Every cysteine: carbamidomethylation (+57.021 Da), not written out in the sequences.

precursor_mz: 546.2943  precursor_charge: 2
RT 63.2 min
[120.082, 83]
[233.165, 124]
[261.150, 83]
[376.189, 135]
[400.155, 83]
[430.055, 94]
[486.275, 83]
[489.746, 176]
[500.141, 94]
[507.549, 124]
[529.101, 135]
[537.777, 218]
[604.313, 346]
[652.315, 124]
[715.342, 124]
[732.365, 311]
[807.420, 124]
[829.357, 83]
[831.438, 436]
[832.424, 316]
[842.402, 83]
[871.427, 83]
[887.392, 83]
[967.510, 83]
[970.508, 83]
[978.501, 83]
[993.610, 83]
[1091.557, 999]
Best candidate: LFVQDLNSR [0.99]
Modified residues: none; Formula: C48H78N14O15; Calculated monoisotopic mass: 1090.5771 Da; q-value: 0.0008
Fragment ions: 120.082 (Imm-F), 233.165 (a2), 376.189 (y3), 489.746 (y8^2+), 537.777 (prec-NH3^2+), 604.313 (y5), 715.342 (y6-NH3), 732.365 (y6), 831.438 (y7), 978.501 (y8)

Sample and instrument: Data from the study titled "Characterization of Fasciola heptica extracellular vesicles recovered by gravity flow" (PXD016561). Sample organism: Fasciola hepatica. Experimental condition: material: extracellular vesicles from excretory-secretory products; time: adult stage, 5 h culture; extract: gravity flow dialysis isolation. Proteins were cut into peptides with trypsin.